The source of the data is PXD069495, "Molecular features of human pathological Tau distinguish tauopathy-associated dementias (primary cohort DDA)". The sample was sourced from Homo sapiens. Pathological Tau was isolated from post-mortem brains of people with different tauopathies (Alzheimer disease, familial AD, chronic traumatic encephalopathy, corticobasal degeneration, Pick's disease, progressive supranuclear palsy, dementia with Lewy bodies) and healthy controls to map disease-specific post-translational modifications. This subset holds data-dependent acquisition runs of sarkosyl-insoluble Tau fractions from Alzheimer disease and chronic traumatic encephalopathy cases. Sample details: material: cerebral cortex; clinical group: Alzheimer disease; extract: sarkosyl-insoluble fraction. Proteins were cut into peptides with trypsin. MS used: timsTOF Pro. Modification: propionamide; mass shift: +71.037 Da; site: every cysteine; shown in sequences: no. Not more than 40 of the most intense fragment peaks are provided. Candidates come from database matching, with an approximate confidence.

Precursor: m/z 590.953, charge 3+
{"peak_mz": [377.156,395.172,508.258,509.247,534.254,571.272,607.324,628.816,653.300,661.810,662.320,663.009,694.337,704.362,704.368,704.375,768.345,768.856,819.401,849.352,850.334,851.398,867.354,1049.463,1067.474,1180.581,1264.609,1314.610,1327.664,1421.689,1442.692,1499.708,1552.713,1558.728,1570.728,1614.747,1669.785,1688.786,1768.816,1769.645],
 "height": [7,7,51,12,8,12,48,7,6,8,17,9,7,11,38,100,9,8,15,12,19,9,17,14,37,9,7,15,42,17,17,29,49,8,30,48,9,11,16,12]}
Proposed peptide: TVQQHAGETDPVTTMR
Confidence: 0.99
Cleavages seen: 8 of 15
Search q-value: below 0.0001
Organism: Homo sapiens
Residues the ladder does not order: H5-E8, T13-R16
Identified fragments: [(704.375, "y6"), (508.258, "y4"), (1552.713, "y14-H2O"), (607.324, "y5"), (1067.474, "b10"), (1570.728, "y14"), (1314.610, "y12"), (819.401, "y7"), (1049.463, "b10-H2O"), (851.398, "b8"), (1669.785, "y15")]